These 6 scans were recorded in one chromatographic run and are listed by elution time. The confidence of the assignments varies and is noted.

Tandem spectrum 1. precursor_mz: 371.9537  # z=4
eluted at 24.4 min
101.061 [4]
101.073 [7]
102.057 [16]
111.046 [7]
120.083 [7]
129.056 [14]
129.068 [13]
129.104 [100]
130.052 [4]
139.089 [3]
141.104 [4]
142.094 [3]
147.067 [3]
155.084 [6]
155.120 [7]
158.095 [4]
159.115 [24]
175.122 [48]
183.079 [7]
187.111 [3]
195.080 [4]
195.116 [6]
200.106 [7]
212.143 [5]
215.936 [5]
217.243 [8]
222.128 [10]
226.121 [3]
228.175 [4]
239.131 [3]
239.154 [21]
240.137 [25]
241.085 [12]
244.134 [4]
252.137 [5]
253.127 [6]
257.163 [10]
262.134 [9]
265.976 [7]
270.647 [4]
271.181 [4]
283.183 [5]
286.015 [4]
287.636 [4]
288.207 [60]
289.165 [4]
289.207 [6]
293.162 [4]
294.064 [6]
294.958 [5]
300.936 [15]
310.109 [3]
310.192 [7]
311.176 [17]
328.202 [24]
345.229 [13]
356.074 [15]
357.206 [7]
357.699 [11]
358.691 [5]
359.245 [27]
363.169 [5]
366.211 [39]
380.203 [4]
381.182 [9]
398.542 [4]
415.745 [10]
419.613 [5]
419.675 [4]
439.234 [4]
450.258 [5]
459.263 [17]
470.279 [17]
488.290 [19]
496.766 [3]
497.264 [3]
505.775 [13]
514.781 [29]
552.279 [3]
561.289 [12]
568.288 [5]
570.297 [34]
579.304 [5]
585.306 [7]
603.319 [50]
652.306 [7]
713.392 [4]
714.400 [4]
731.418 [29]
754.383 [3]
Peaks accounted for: {"y2": 288.207, "y5": 603.319, "y1": 175.122, "y6^2": 366.211, "y10-H2O^2": 570.297, "y9-H2O^2": 514.781, "y6": 731.418, "y3": 359.245, "b2-NH3": 240.137, "b3": 328.202, "internal SV-CO": 159.115, "b2-H2O": 239.154, "y4": 488.290, "y8^2": 459.263, "y4-H2O": 470.279, "b3-NH3": 311.176, "Imm-E": 102.057, "internal Q(-nh3)E": 241.085, "y6-NH3^2": 357.699, "y7^2": 415.745, "b2": 257.163, "Imm-Q": 101.073, "internal QA": 200.106, "y6-H2O^2": 357.206, "b3-H2O": 310.192, "y5-H2O": 585.306, "internal AQ(-nh3)": 183.079, "b2-H2O^2": 120.083, "internal AQ(-nh3)-CO": 155.084, "y8-H2O^2": 450.258, "y10^2": 579.304, "y1-NH3": 158.095, "y2-NH3": 271.181, "b4": 439.234, "internal VK": 228.175, "internal KD": 244.134, "internal SV": 187.111, "b7": 754.383}
Best match: KQAQ(-nh3)ESVKDEAIR
Certainty: 75%
Other candidates: something else (25%)

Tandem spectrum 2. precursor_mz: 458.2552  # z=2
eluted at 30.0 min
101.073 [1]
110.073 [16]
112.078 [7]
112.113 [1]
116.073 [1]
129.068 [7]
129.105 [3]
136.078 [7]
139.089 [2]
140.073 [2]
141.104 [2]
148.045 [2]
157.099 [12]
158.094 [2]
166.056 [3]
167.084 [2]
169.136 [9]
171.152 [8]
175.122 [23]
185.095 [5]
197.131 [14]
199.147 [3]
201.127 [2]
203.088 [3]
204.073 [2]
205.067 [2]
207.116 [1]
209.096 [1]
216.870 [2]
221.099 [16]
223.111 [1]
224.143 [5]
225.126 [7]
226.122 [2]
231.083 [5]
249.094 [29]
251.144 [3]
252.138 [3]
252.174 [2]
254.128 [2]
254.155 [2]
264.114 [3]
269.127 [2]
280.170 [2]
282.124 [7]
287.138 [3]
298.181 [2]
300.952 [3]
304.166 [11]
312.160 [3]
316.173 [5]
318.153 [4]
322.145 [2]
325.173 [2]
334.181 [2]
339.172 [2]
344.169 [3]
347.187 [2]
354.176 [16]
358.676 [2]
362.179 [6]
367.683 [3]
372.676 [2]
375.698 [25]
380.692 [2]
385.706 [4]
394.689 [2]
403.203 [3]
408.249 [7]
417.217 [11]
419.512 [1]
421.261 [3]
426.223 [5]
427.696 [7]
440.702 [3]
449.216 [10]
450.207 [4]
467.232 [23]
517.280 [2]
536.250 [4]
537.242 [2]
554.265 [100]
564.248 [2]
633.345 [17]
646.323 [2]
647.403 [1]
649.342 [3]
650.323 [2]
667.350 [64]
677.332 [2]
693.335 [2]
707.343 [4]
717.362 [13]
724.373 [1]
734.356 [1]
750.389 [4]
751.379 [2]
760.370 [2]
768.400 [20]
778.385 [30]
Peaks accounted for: {"y1": 175.122, "y6": 717.362, "a2": 171.152, "b2": 199.147, "y4": 517.280, "b3-H2O": 252.174, "y5": 646.323, "y1-NH3": 158.094}
Best match: VVAEINDR
Certainty: 55%
Other candidates: something else (45%)

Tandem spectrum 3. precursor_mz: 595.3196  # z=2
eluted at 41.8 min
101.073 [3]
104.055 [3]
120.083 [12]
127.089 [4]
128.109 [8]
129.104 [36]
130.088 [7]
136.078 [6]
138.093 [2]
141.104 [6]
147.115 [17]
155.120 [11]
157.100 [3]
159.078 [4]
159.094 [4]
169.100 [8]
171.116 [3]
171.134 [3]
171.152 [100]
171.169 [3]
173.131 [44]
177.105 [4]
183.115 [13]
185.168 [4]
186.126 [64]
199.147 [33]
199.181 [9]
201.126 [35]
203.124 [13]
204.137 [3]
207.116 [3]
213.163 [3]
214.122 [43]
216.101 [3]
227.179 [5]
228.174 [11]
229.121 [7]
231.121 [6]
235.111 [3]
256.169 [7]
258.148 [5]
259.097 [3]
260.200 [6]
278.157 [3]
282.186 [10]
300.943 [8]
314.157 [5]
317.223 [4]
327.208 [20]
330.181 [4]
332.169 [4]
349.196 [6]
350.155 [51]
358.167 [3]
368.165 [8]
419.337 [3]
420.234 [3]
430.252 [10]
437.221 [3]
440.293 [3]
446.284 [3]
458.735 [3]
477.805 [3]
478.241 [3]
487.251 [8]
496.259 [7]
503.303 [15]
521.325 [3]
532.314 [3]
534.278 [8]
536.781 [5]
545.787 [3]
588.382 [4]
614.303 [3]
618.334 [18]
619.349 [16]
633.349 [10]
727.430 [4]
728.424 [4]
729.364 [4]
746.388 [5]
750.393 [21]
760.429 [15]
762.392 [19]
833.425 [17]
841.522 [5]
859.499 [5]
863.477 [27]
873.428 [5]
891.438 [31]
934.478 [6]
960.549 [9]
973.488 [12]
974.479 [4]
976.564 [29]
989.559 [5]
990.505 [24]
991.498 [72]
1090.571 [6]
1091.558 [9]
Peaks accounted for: {"a2": 171.152, "y9": 991.498, "y1-H2O": 129.104, "b2": 199.147, "y5": 618.334, "y7": 833.425, "y1": 147.115, "y4": 503.303, "y9-H2O": 973.488, "a3": 228.174, "y9-H2O^2": 487.251, "y9^2": 496.259, "y1-NH3": 130.088, "b3": 256.169, "y2": 260.200, "y8": 934.478, "y10": 1090.571, "y6": 746.388, "internal VGT": 258.148, "y10-H2O^2": 536.781, "Imm-W": 159.094, "y9-NH3": 974.479, "y6-NH3": 729.364, "y3": 446.284, "y10^2": 545.787, "Imm-Q": 101.073, "y8-H2O^2": 458.735}
Best match: VVGTSQN(deam)GWLK
Certainty: 99%
Error: +9.0 ppm | Bonds covered: 10 of 10

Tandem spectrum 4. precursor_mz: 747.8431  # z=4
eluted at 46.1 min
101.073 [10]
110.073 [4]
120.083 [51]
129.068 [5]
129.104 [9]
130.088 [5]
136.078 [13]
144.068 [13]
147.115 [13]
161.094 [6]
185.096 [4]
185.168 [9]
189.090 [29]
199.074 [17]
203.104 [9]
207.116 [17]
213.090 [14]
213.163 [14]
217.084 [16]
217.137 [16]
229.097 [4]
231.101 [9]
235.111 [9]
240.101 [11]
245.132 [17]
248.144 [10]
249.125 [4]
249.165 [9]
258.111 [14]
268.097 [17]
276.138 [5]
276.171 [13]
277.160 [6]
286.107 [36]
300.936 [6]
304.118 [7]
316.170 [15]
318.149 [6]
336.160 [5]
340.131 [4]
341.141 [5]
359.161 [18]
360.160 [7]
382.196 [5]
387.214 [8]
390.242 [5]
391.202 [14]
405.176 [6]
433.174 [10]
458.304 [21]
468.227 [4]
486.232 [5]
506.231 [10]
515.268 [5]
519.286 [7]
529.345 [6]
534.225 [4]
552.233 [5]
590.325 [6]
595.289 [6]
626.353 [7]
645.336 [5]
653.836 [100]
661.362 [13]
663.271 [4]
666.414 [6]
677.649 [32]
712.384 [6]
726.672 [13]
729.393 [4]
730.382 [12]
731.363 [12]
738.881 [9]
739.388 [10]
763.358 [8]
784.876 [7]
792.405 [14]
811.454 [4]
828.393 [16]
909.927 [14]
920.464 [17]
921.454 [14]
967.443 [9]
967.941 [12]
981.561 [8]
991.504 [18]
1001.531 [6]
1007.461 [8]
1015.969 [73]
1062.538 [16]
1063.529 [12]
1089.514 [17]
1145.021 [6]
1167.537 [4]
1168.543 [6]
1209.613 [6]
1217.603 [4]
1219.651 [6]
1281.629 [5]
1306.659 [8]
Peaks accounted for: {"y18^2": 1015.969, "Imm-F": 120.083, "b3-H2O": 286.107, "y18^3": 677.649, "a2": 189.090, "y4": 458.304, "internal TEQ": 359.161, "b2-H2O": 199.074, "y19^2": 1089.514, "b2": 217.084, "y15^2": 828.393, "y16^2": 909.927, "y19^3": 726.672, "y1": 147.115, "Imm-Y": 136.078, "y17^2 isotope": 967.941, "Imm-Q": 101.073, "b4-H2O": 433.174, "internal FTEQ": 506.231, "y1-H2O": 129.104, "y17^2": 967.443, "y18-NH3^2": 1007.461, "internal FPD": 360.160, "y14^2": 784.876, "b3": 304.118, "internal TSF-H2O": 318.149, "y5": 529.345, "y10^2": 595.289, "y20-NH3^2": 1145.021, "y1-NH3": 130.088, "internal TSF": 336.160, "b5": 552.233, "b5-H2O": 534.225, "Imm-H": 110.073, "b6-H2O": 663.271}
Best match: DTSFTEQFPDYSGGHQC(cam)SFEHAPTIK selected as M+2
Certainty: 99%
Bonds covered: 13 of 25

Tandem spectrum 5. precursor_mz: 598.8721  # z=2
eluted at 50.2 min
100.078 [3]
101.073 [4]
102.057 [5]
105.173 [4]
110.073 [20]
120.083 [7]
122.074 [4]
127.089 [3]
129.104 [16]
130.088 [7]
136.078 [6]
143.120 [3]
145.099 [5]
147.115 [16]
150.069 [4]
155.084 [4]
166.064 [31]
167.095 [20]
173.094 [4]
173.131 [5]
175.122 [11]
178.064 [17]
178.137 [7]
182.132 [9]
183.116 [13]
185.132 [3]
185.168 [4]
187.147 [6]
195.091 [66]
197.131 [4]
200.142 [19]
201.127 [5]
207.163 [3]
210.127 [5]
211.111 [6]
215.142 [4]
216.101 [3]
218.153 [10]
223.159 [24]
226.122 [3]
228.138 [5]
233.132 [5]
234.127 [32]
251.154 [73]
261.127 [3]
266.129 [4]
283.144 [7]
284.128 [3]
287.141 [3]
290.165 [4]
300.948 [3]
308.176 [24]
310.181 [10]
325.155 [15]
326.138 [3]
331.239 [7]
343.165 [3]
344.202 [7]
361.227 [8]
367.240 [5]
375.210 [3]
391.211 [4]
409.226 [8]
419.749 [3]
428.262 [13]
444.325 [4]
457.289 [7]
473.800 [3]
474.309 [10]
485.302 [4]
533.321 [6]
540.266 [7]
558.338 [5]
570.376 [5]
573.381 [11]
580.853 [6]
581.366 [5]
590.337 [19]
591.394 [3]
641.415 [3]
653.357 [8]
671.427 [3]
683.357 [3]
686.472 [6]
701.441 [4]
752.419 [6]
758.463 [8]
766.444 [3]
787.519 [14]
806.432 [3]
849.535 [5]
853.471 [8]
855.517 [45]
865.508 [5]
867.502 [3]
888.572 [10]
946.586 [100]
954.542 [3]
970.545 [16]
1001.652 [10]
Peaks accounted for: {"b2": 195.091, "b3": 308.176, "a2": 167.095, "Imm-H": 110.073, "y2-H2O": 200.142, "y1-H2O": 129.104, "y1": 147.115, "y7": 787.519, "y9": 1001.652, "y8": 888.572, "y2": 218.153, "b4": 409.226, "y3": 331.239, "internal PVF": 344.202, "Imm-F": 120.083, "y1-NH3": 130.088, "internal PVFI": 457.289, "b7": 752.419, "internal PVFIL": 570.376, "y2-NH3": 201.127, "b8": 865.508, "y4": 444.325, "b3-H2O": 290.165, "b4-H2O": 391.211, "y5": 591.394, "internal PVFILA": 641.415}
Best match: GHLTPVFILAK selected as M+1
Certainty: 99%
Bonds covered: 8 of 10

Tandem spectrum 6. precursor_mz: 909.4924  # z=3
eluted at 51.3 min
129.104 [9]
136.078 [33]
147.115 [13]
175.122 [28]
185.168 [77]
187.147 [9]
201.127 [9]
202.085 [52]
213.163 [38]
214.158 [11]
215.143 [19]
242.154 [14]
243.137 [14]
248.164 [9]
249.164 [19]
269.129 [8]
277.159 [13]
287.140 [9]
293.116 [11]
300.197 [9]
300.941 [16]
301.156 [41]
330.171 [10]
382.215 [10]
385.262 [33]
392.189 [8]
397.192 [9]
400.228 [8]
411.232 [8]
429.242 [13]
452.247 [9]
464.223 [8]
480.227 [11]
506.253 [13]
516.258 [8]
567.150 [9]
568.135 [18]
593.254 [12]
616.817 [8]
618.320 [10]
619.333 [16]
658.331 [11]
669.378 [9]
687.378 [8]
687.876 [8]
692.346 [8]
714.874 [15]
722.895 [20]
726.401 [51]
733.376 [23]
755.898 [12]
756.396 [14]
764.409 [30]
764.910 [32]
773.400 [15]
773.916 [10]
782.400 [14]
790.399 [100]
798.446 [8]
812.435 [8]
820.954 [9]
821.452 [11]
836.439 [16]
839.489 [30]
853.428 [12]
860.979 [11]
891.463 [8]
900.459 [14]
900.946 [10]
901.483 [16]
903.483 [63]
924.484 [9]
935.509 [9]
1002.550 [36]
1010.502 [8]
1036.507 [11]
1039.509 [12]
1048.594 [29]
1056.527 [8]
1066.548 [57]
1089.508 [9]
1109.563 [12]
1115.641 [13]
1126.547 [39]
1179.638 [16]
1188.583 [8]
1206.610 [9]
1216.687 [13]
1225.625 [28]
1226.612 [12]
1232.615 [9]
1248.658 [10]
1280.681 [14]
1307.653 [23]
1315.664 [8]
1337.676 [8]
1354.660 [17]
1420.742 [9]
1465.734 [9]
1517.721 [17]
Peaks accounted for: {"y7": 790.399, "a2": 185.168, "y8": 903.483, "y9": 1066.548, "internal NS": 202.085, "y7-CH4SO": 726.401, "b2": 213.163, "y9-CH4SO": 1002.550, "y3": 385.262, "Imm-Y": 136.078, "b14-NH3^2": 764.910, "y8-CH4SO": 839.489, "b14-H2O^2": 764.409, "b9": 1048.594, "y1": 175.122, "y6": 733.376, "b13^2": 722.895, "internal TL": 215.143, "internal LY-CO": 249.164, "y5": 619.333, "y10": 1179.638, "y11": 1280.681, "internal LQ": 242.154, "internal EL": 243.137, "b4": 429.242, "y11-CH4SO": 1216.687, "y10-CH4SO": 1115.641, "internal LY": 277.159, "internal LQ-CO": 214.158, "b15-NH3^2": 821.452, "internal ISE": 330.171, "b8": 935.509, "y6-CH4SO": 669.378, "b15-H2O^2": 820.954, "b3": 300.197, "internal NAT": 287.140, "internal IS": 201.127, "y8^2": 452.247, "internal TL-CO": 187.147, "b12^2 isotope": 687.876, "internal NAT-H2O": 269.129, "b7": 798.446, "b4-H2O": 411.232, "internal NATL": 400.228, "b12^2": 687.378}
Best match: VISELQQHLPNNATLYIGNSM(ox)PIR selected as M+2
Certainty: 98%
Bonds covered: 16 of 23

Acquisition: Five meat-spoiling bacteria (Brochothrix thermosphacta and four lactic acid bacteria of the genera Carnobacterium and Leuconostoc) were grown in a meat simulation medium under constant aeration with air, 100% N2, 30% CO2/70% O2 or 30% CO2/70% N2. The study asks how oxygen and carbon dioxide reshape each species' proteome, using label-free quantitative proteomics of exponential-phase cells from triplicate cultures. Sample details: material: bacterial cells; medium: meat simulation medium; time: exponential growth phase. Proteins were digested with trypsin. Which instrument and fragmentation? Q Exactive HF-X and HCD.